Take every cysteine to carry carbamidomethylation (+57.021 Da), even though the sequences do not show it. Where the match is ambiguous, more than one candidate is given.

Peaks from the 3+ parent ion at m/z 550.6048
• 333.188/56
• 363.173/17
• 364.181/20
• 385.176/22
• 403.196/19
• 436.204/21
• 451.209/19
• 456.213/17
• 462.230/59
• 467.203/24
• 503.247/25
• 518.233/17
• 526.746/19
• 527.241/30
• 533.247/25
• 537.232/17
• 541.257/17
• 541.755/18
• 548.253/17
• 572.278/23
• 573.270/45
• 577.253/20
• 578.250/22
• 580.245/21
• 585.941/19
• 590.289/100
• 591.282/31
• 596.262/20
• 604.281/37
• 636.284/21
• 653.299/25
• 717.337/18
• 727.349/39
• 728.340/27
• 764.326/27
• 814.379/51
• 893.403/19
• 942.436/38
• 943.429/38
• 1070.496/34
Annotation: no ion series assigned
Best hit: unassigned

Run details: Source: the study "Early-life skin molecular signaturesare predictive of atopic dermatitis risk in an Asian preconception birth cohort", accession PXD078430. Sample species: Homo sapiens. Experimental condition: material: skin tape strip (antecubital fossa); time: week 1. Protease for the digest: trypsin. These are HCD spectra acquired on Orbitrap Eclipse.